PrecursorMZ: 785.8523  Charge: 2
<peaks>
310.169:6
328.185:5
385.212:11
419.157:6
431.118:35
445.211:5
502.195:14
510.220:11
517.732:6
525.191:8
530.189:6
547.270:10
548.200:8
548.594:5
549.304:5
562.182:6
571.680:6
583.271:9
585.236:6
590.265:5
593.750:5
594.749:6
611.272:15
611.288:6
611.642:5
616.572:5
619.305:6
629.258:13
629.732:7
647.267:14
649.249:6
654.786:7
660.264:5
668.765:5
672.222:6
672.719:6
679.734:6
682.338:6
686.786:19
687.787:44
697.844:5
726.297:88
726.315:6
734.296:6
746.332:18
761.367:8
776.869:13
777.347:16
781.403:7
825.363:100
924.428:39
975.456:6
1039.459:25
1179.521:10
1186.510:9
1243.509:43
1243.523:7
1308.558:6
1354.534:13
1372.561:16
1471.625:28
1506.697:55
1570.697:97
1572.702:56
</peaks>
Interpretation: VVEGM[Oxidation]DVVDTM[Oxidation]ESK 0.99
Monoisotopic mass: 1569.6902 Da | Precursor mass error: -0.1 ppm | Matched intensity: 61% | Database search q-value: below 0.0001 | Protein match: Peptidyl-prolyl cis-trans isomerase (ppiab, A0A6P6KVB4) | Residues: 132-145 | Observed mass: 1569.690 Da
Labelled peaks:
mz,ion
328.185,b3
385.212,b4
419.157,int GM[Oxidation]DV
510.220,y4
547.270,y5-CH4SO
583.271,b6-CH4SO
585.236,y10-NH3(2+)
593.750,y10(2+)
611.272,y5
629.258,b6-H2O
647.267,b6
654.786,y12-CH4SO(2+)
682.338,b7-CH4SO
686.786,y12(2+)
726.297,y6
746.332,b7
761.367,y7-CH4SO
777.347,precursor-NH3(2+)
781.403,b8-CH4SO
825.363,y7
924.428,y8
975.456,y9-CH4SO
1039.459,y9
1179.521,y11-CH4SO
1186.510,y10
1243.523,y11
1308.558,y12-CH4SO
1354.534,y12-H2O
1372.561,y12
1471.625,y13
1570.697,precursor

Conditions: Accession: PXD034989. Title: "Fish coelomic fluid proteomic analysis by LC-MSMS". Cleavage enzyme: trypsin. Data acquired on timsTOF Pro.